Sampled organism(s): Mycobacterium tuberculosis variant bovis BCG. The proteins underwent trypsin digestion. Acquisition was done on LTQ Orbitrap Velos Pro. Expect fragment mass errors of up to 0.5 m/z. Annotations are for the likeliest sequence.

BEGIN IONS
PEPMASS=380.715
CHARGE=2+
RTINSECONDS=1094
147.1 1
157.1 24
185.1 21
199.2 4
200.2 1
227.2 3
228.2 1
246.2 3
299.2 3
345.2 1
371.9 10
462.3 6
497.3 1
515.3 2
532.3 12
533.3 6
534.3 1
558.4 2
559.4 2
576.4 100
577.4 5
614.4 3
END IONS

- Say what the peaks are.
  {"157.1": "a2", "185.1": "b2", "246.2": "y2", "299.2": "b3", "371.9": "p-H2O++", "462.3": "y4", "497.3": "b5-H2O", "515.3": "b5", "558.4": "y5-H2O", "576.4": "y5", "577.4": "y5 isotope", "614.4": "b6"}

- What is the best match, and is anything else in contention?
  AINSEVK - very high, 99%